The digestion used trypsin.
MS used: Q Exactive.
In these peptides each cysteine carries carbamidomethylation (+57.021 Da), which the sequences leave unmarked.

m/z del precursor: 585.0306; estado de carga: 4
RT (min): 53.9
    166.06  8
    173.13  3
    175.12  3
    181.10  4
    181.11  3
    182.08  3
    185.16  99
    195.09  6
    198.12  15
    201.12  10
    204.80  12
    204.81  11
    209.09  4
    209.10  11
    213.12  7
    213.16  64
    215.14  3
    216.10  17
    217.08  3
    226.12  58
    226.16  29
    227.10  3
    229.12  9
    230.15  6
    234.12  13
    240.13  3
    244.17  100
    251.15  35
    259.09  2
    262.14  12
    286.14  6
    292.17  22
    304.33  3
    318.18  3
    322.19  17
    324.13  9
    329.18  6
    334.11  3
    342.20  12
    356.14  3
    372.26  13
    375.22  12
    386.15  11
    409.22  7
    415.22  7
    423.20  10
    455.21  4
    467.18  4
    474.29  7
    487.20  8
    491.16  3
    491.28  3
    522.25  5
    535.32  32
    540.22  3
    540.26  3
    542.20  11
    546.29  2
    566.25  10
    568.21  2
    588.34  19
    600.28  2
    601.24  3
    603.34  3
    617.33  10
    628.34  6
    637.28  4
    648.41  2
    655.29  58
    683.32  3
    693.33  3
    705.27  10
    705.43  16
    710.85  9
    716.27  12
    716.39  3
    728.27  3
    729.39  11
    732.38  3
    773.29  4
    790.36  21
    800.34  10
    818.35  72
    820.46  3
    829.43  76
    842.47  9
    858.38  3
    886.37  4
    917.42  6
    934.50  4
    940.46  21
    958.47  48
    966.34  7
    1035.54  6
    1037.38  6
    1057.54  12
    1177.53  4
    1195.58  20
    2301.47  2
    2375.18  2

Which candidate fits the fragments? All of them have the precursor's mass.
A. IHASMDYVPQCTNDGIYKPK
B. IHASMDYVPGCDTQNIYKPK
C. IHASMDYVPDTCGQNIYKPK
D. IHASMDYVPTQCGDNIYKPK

Answer: A, IHASMDYVPQCTNDGIYKPK.

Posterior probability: 99%
Identified fragments: 226.16 -> y2-18, 244.17 -> y2, 251.15 -> b2, 286.14 -> internal DGI, 322.19 -> b3, 334.11 -> internal SMD, 372.26 -> y3, 386.15 -> internal PQC, 409.22 -> b4, 487.20 -> internal PQCT, 491.16 -> internal CTND, 522.25 -> b5-18, 535.32 -> y4, 540.26 -> b5, 601.24 -> internal PQCTN, 637.28 -> b6-18, 648.41 -> y5, 655.29 -> b6, 705.43 -> y6, 710.85 -> y12^2, 716.27 -> internal PQCTND, 790.36 -> a7, 800.34 -> b7-18, 818.35 -> b7, 820.46 -> y7, 917.42 -> b8, 934.50 -> y8, 1035.54 -> y9, 1195.58 -> y10
Probable second peptide in the scan: IVEPEEVIDK (2+, m/z 585.82): 213.16 -> b2, 262.14 -> y2, 342.20 -> b3, 375.22 -> y3, 474.29 -> y4, 603.34 -> y5, 732.38 -> y6, 829.43 -> y7, 958.47 -> y8, 1057.54 -> y9